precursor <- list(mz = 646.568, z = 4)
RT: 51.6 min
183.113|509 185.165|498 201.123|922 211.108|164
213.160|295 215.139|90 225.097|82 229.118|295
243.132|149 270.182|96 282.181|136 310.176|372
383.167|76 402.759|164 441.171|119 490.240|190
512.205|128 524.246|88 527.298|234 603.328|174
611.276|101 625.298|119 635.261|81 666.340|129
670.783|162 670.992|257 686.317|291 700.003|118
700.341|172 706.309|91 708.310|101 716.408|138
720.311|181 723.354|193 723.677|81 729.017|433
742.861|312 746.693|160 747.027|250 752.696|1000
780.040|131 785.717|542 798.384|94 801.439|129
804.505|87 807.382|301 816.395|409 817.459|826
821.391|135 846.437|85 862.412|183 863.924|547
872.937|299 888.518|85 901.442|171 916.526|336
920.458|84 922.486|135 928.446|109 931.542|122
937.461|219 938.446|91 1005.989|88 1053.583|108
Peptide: EVVASSHELGQDYDHVTLLWER
Match confidence: 99%
Other possibilities: nothing close
Mods: none
Formula: C114H171N31O38
Calculated mass: 2582.2401 Da
Explained intensity: 62%
Cleavages seen: 15 of 21
Species: Psylliodes chrysocephalus
Neutral mass: 2582.243 Da
Order not fixed by the main ion series: E1-V2, G10-D12, Y13-D14, W20-R22
Marked peaks: a2 (201.12), b2-18 (211.11), int(TL) (215.14), int(SH) (225.10), b2 (229.12), int(EL) (243.13), int(VVA) (270.18), b3-18 (310.18), int(ASSH) (383.17), int(SSHE) (441.17), y3 (490.24), y8^2 (527.30), y4 (603.33), y10^2 (666.34), y16^3 (670.99), y17^3 (700.00), y17^3+i (700.34), y5 (716.41), y18^3 (729.02), y19^3 (752.70), y20^3 (785.72), y13-18^2 (807.38), y13^2 (816.40), y6 (817.46), y14-18^2 (863.92), y14^2 (872.94), y7 (916.53), y15-18^2 (928.45), y15^2 (937.46), y16^2 (1005.99), y8 (1053.58)

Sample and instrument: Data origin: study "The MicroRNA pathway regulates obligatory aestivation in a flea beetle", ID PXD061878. The sample is from Psylliodes chrysocephalus. Conditions of this sample: material: whole body, adult females (pool of 4). Proteins were cut into peptides with trypsin. The peptide ions were fragmented by HCD; the mass spectrometer was Q Exactive.